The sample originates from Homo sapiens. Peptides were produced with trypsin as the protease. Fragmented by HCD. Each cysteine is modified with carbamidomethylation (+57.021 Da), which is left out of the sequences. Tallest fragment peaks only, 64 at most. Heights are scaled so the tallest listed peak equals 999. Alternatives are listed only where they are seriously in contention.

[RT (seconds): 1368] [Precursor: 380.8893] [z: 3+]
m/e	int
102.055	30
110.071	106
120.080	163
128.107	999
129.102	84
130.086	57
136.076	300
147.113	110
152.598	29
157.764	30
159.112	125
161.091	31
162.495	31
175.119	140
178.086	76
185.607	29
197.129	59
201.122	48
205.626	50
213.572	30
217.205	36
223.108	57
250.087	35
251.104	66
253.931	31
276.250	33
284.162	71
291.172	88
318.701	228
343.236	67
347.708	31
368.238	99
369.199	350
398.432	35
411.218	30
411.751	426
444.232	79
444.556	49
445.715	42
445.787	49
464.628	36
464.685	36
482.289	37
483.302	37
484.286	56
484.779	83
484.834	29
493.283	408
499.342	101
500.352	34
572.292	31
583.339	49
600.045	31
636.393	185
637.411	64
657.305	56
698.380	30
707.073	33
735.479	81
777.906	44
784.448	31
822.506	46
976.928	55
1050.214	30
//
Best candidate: (+42.01)-LYSVHRPVK [secure]
Formula: C53H85N15O13
Matched intensity: 60%
Backbone bonds with an ion: 7 of 8
Source protein: Microfibrillar-associated protein 5 (MFAP5, Q13361)
Peak assignments: Imm-H = 110.071, a1 = 128.107, y1-H2O = 129.102, y1-NH3 = 130.086, Imm-Y = 136.076, y1 = 147.113, internal-PV = 197.129, internal-YS-CO = 223.108, internal-YS = 251.104, a2 = 291.172, y5++ = 318.701, y3 = 343.236, y6++ = 368.238, y7++ = 411.751, y8-H2O++ = 484.286, y8-NH3++ = 484.779, y8++ = 493.283, y4 = 499.342, y5 = 636.393, y7 = 822.506